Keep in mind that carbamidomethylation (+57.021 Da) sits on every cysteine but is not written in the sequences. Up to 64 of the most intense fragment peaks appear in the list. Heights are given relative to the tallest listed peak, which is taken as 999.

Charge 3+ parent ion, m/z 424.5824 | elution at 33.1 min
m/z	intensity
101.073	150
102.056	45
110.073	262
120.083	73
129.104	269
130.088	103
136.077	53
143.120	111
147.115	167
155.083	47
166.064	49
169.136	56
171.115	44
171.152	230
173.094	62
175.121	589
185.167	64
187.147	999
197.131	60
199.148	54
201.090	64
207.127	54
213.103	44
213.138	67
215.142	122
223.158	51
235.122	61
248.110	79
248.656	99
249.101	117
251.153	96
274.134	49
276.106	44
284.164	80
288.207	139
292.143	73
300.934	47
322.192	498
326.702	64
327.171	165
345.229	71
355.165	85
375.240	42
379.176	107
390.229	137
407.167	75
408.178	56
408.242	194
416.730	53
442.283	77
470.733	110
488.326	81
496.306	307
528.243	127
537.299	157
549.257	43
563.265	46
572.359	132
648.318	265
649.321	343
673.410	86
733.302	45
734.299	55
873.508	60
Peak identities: 147.115: y1 | 873.508: y7 | 537.299: y9²⁺ | 130.088: y1-NH3 | 171.152: a2 | 102.056: immonium E
Leading candidate: VVAETLRPMQK
Certainty: 0.90
Modifications: none
Calculated mass: 1270.7067 Da
Precursor neutral mass: 1270.725 Da
Order not fixed by the main ion series: A3-E4, T5-Q10

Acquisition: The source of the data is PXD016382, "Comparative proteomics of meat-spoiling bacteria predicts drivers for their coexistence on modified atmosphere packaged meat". Conditions of this sample: material: bacterial cells; medium: meat simulation medium; time: exponential growth phase. The enzyme used for digestion was trypsin. Fragment spectra were generated by HCD and measured on Q Exactive HF-X.